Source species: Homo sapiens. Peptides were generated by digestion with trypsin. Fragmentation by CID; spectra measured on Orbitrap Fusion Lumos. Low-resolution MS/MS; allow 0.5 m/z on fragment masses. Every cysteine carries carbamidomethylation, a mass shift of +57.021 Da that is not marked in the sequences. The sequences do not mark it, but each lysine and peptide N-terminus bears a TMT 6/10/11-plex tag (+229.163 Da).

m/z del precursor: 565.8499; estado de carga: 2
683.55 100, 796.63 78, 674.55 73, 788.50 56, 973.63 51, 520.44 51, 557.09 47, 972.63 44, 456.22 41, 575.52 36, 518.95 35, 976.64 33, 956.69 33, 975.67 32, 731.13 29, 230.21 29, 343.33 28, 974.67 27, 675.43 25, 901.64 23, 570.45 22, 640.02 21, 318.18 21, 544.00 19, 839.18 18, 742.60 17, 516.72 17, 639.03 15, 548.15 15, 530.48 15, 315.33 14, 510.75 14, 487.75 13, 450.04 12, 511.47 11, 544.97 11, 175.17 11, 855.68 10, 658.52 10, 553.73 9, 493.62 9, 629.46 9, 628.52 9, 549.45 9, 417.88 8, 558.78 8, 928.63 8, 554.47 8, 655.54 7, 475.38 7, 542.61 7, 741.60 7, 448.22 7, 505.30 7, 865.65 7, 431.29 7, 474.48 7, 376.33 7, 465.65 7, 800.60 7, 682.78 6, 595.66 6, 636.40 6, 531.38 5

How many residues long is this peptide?
It has 7 residues.

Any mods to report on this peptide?
Modifications to report: none.

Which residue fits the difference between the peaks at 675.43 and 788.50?
The gap equals 113.07 and corresponds to leucine or isoleucine (L/I), which has a residue mass of 113.08.

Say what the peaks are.
175.17 is y1 +R | 448.22 is y3 +LC | 675.43 is y5 +NL | 788.50 is y6 +L | 343.33 is b1 +L | 570.45 is b3 +LN | 683.55 is b4 +L | 796.63 is b5 +L | 956.69 is b6 +C | 318.18 is y2-NH3 | 431.29 is y3-NH3 | 315.33 is a1 | 655.54 is a4 | 928.63 is a6 | 557.09 is p-H2O++

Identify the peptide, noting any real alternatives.
LLNLLCR
Assignment confidence: 98%